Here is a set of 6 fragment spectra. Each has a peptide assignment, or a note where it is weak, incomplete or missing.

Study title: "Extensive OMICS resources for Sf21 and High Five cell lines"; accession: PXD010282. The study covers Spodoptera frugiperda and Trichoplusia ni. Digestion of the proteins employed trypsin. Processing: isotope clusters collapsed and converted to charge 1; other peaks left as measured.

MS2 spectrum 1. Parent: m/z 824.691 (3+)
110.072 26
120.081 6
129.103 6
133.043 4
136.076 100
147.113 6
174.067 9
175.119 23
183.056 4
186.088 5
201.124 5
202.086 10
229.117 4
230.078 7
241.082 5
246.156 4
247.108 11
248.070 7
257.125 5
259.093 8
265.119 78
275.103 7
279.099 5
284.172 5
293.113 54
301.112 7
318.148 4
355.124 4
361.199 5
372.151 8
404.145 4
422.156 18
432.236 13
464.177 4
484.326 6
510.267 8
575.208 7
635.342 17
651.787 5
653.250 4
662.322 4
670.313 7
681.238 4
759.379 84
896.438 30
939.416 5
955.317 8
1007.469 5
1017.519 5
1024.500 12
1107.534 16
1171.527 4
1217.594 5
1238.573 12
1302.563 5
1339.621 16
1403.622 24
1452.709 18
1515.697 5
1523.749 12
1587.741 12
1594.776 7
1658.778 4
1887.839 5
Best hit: YEEYDNAALTMM(ox)QHPTEAWR
Posterior probability: 95%
Also possible: YEEYDNAALTM(ox)MQHPTEAWR, probability 5%
Too few site-determining ions to place the modification firmly.
Annotation, assuming the first:
110.072 26 imm. H
120.081 6 unassigned
129.103 6 unassigned
133.043 4 unassigned
136.076 100 imm. Y
147.113 6 unassigned
174.067 9 unassigned
175.119 23 y1
183.056 4 unassigned
186.088 5 NA internal
201.124 5 unassigned
202.086 10 unassigned
229.117 4 unassigned
230.078 7 DN internal
241.082 5 EE-18 internal
246.156 4 unassigned
247.108 11 unassigned
248.070 7 unassigned
257.125 5 NAA internal
259.093 8 EE internal
265.119 78 a2
275.103 7 b2-18
279.099 5 YD internal
284.172 5 unassigned
293.113 54 b2
301.112 7 DNA internal
318.148 4 unassigned
355.124 4 unassigned
361.199 5 y2
372.151 8 DNAA internal
404.145 4 b3-18
422.156 18 b3
432.236 13 y3
464.177 4 YDNA internal
484.326 6 unassigned
510.267 8 unassigned
575.208 7 unassigned
635.342 17 unassigned
651.787 5 y10^2
653.250 4 unassigned
662.322 4 y5
670.313 7 unassigned
681.238 4 unassigned
759.379 84 y6
896.438 30 y7
939.416 5 unassigned
955.317 8 unassigned
1007.469 5 y8-17
1017.519 5 unassigned
1024.500 12 y8
1107.534 16 y9-64
1171.527 4 y9
1217.594 5 unassigned
1238.573 12 y10-64
1302.563 5 y10
1339.621 16 y11-64
1403.622 24 y11
1452.709 18 y12-64
1515.697 5 unassigned
1523.749 12 y13-64
1587.741 12 y13
1594.776 7 y14-64
1658.778 4 y14
1887.839 5 y16

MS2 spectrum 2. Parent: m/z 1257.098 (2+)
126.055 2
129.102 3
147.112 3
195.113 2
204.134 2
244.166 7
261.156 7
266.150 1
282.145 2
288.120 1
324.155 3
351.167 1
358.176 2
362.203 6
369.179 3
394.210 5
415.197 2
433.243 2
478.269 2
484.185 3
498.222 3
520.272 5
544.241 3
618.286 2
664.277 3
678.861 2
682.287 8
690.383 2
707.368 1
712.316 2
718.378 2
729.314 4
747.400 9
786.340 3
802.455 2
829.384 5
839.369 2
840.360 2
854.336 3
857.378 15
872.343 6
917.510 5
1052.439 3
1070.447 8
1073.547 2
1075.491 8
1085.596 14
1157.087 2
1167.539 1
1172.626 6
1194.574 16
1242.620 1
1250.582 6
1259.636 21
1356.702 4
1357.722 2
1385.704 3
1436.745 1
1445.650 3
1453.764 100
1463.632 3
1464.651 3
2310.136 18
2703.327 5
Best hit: ELVMNAANGDNPDVQLAAVQQC(cam)R
Posterior probability: 60%
Also possible: STSYSVSYC(cam)LRKNNAPPPNNDK isolated at M+1, probability 5%
More than one peptide fits the precursor and some of the fragments.
Annotation, assuming the first:
126.055 2 unassigned
129.102 3 unassigned
147.112 3 unassigned
195.113 2 unassigned
204.134 2 unassigned
244.166 7 unassigned
261.156 7 unassigned
266.150 1 unassigned
282.145 2 unassigned
288.120 1 unassigned
324.155 3 unassigned
351.167 1 unassigned
358.176 2 unassigned
362.203 6 unassigned
369.179 3 unassigned
394.210 5 unassigned
415.197 2 unassigned
433.243 2 unassigned
478.269 2 unassigned
484.185 3 unassigned
498.222 3 unassigned
520.272 5 unassigned
544.241 3 unassigned
618.286 2 unassigned
664.277 3 unassigned
678.861 2 unassigned
682.287 8 unassigned
690.383 2 unassigned
707.368 1 unassigned
712.316 2 unassigned
718.378 2 unassigned
729.314 4 unassigned
747.400 9 unassigned
786.340 3 unassigned
802.455 2 unassigned
829.384 5 unassigned
839.369 2 unassigned
840.360 2 unassigned
854.336 3 unassigned
857.378 15 unassigned
872.343 6 unassigned
917.510 5 unassigned
1052.439 3 unassigned
1070.447 8 unassigned
1073.547 2 y9
1075.491 8 unassigned
1085.596 14 unassigned
1157.087 2 unassigned
1167.539 1 unassigned
1172.626 6 y10
1194.574 16 unassigned
1242.620 1 unassigned
1250.582 6 unassigned
1259.636 21 unassigned
1356.702 4 unassigned
1357.722 2 unassigned
1385.704 3 unassigned
1436.745 1 unassigned
1445.650 3 unassigned
1453.764 100 unassigned
1463.632 3 unassigned
1464.651 3 unassigned
2310.136 18 unassigned
2703.327 5 unassigned

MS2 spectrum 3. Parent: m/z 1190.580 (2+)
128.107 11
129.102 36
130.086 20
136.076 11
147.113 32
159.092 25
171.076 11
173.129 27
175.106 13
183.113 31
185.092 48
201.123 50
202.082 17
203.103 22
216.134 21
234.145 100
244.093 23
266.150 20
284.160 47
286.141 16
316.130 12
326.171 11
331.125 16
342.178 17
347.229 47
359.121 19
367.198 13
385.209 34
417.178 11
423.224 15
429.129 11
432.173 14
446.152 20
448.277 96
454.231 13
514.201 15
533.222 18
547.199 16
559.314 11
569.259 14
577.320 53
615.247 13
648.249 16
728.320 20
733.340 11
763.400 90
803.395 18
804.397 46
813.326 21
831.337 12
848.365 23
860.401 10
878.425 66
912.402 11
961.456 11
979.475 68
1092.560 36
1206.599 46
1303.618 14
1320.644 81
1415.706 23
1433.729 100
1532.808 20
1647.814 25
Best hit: VTTTSNEDVLNNLTDWETLSK
Posterior probability: 99%
Annotation:
128.107 11 unassigned
129.102 36 y1-18
130.086 20 y1-17
136.076 11 unassigned
147.113 32 y1
159.092 25 imm. W
171.076 11 unassigned
173.129 27 a2
175.106 13 TT-28 internal
183.113 31 b2-18
185.092 48 TT-18 internal
201.123 50 b2
202.082 17 SN internal
203.103 22 TT internal
216.134 21 y2-18
234.145 100 y2
244.093 23 NE internal
266.150 20 unassigned
284.160 47 b3-18
286.141 16 unassigned
316.130 12 WE internal
326.171 11 unassigned
331.125 16 SNE internal
342.178 17 LNN internal
347.229 47 y3
359.121 19 NED internal
367.198 13 unassigned
385.209 34 b4-18
417.178 11 WET internal
423.224 15 unassigned
429.129 11 unassigned
432.173 14 TSNE internal
446.152 20 SNED internal
448.277 96 y4
454.231 13 unassigned
514.201 15 unassigned
533.222 18 unassigned
547.199 16 unassigned
559.314 11 y5-18
569.259 14 unassigned
577.320 53 y5
615.247 13 unassigned
648.249 16 unassigned
728.320 20 unassigned
733.340 11 b7
763.400 90 y6
803.395 18 unassigned
804.397 46 unassigned
813.326 21 unassigned
831.337 12 b8-17
848.365 23 b8
860.401 10 unassigned
878.425 66 y7
912.402 11 unassigned
961.456 11 y8-18
979.475 68 y8
1092.560 36 y9
1206.599 46 y10
1303.618 14 y11-17
1320.644 81 y11
1415.706 23 y12-18
1433.729 100 y12
1532.808 20 y13
1647.814 25 y14

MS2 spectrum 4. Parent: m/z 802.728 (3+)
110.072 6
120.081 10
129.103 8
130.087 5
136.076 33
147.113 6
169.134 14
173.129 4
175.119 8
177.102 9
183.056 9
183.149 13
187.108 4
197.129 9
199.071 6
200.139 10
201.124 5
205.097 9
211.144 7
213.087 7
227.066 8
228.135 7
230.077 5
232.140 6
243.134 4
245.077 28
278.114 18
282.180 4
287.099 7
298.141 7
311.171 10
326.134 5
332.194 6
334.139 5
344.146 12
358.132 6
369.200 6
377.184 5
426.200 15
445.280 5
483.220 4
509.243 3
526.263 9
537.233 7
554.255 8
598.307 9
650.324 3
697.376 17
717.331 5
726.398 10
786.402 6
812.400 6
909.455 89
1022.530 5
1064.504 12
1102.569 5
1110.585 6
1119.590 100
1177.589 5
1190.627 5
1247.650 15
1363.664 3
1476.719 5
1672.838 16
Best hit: EDVYNLPVNDGAPLPDVTQHGR
Posterior probability: 99%
Annotation:
110.072 6 imm. H
120.081 10 unassigned
129.103 8 unassigned
130.087 5 unassigned
136.076 33 imm. Y
147.113 6 unassigned
169.134 14 PV-28 internal
173.129 4 VT-28 internal
175.119 8 y1
177.102 9 unassigned
183.056 9 unassigned
183.149 13 LP-28 internal
187.108 4 unassigned
197.129 9 PV internal
199.071 6 unassigned
200.139 10 NL-28 internal
201.124 5 VT internal
205.097 9 unassigned
211.144 7 LP internal
213.087 7 PD internal
227.066 8 b2-18
228.135 7 NL internal
230.077 5 ND internal
232.140 6 y2
243.134 4 unassigned
245.077 28 b2
278.114 18 YN internal
282.180 4 APL internal
287.099 7 NDG internal
298.141 7 unassigned
311.171 10 PVN internal
326.134 5 b3-18
332.194 6 unassigned
334.139 5 unassigned
344.146 12 b3
358.132 6 unassigned
369.200 6 y3
377.184 5 VYN internal
426.200 15 PVND internal
445.280 5 unassigned
483.220 4 PVNDG internal
509.243 3 unassigned
526.263 9 unassigned
537.233 7 unassigned
554.255 8 PVNDGA internal
598.307 9 y5
650.324 3 unassigned
697.376 17 y6
717.331 5 unassigned
726.398 10 unassigned
786.402 6 unassigned
812.400 6 y7
909.455 89 y8
1022.530 5 y9
1064.504 12 unassigned
1102.569 5 y10-17
1110.585 6 unassigned
1119.590 100 y10
1177.589 5 unassigned
1190.627 5 y11
1247.650 15 y12
1363.664 3 unassigned
1476.719 5 y14
1672.838 16 y16

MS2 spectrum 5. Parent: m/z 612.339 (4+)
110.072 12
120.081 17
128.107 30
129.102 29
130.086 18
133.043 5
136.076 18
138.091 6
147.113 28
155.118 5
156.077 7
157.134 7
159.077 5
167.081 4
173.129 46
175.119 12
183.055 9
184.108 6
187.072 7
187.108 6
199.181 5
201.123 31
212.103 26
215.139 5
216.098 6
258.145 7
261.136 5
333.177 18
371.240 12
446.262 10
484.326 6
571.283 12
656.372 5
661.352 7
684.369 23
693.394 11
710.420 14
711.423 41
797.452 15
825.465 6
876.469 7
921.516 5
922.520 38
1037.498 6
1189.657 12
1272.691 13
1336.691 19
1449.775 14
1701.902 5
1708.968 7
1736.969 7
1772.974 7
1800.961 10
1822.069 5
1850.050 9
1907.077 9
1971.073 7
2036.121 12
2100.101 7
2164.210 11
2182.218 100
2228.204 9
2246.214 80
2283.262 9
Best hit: VTPTRSEIIIM(ox)ATRTQSVLGEK
Posterior probability: 90%
Annotation:
110.072 12 unassigned
120.081 17 unassigned
128.107 30 unassigned
129.102 29 y1-18
130.086 18 y1-17
133.043 5 unassigned
136.076 18 unassigned
138.091 6 unassigned
147.113 28 y1
155.118 5 unassigned
156.077 7 unassigned
157.134 7 unassigned
159.077 5 unassigned
167.081 4 unassigned
173.129 46 a2
175.119 12 unassigned
183.055 9 unassigned
184.108 6 unassigned
187.072 7 unassigned
187.108 6 unassigned
199.181 5 unassigned
201.123 31 b2
212.103 26 unassigned
215.139 5 unassigned
216.098 6 unassigned
258.145 7 y2-18
261.136 5 unassigned
333.177 18 y3
371.240 12 unassigned
446.262 10 y4
484.326 6 unassigned
571.283 12 PTRSE internal
656.372 5 unassigned
661.352 7 unassigned
684.369 23 PTRSEI internal
693.394 11 unassigned
710.420 14 unassigned
711.423 41 unassigned
797.452 15 unassigned
825.465 6 unassigned
876.469 7 unassigned
921.516 5 unassigned
922.520 38 unassigned
1037.498 6 unassigned
1189.657 12 y11
1272.691 13 y12-64
1336.691 19 y12
1449.775 14 y13
1701.902 5 unassigned
1708.968 7 unassigned
1736.969 7 unassigned
1772.974 7 unassigned
1800.961 10 unassigned
1822.069 5 unassigned
1850.050 9 unassigned
1907.077 9 unassigned
1971.073 7 unassigned
2036.121 12 unassigned
2100.101 7 unassigned
2164.210 11 unassigned
2182.218 100 y20-64
2228.204 9 y20-18
2246.214 80 y20
2283.262 9 y21-64

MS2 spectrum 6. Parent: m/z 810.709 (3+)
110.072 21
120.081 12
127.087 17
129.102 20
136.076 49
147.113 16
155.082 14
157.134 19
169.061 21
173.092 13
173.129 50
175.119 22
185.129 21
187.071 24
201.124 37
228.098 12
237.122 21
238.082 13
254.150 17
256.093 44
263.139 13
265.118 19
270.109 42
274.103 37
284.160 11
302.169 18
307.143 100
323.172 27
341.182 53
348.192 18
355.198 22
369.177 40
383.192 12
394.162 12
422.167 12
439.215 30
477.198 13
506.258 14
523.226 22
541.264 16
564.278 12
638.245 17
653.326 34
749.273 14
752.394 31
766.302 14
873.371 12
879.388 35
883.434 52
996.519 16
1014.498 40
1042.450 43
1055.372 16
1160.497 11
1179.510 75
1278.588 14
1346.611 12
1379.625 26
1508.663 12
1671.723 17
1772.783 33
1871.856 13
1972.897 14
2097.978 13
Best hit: EGSLATVTYETVHYLQDTDC(cam)K
Posterior probability: 99%
Annotation:
110.072 21 imm. H
120.081 12 unassigned
127.087 17 unassigned
129.102 20 y1-18
136.076 49 imm. Y
147.113 16 y1
155.082 14 AT-18 internal
157.134 19 LA-28 internal
169.061 21 b2-18
173.092 13 AT internal
173.129 50 SL-28 internal
175.119 22 unassigned
185.129 21 LA internal
187.071 24 b2
201.124 37 SL internal
228.098 12 unassigned
237.122 21 TY-28 internal
238.082 13 unassigned
254.150 17 unassigned
256.093 44 b3-18
263.139 13 unassigned
265.118 19 TY internal
270.109 42 unassigned
274.103 37 b3
284.160 11 TVT-18 internal
302.169 18 TVT internal
307.143 100 y2
323.172 27 unassigned
341.182 53 unassigned
348.192 18 unassigned
355.198 22 unassigned
369.177 40 b4-18
383.192 12 unassigned
394.162 12 TYE internal
422.167 12 y3
439.215 30 unassigned
477.198 13 unassigned
506.258 14 unassigned
523.226 22 unassigned
541.264 16 b6-18
564.278 12 unassigned
638.245 17 y5
653.326 34 unassigned
749.273 14 y6-17
752.394 31 unassigned
766.302 14 y6
873.371 12 unassigned
879.388 35 y7
883.434 52 unassigned
996.519 16 unassigned
1014.498 40 unassigned
1042.450 43 y8
1055.372 16 unassigned
1160.497 11 unassigned
1179.510 75 y9
1278.588 14 y10
1346.611 12 unassigned
1379.625 26 y11
1508.663 12 y12
1671.723 17 y13
1772.783 33 y14
1871.856 13 y15
1972.897 14 y16
2097.978 13 unassigned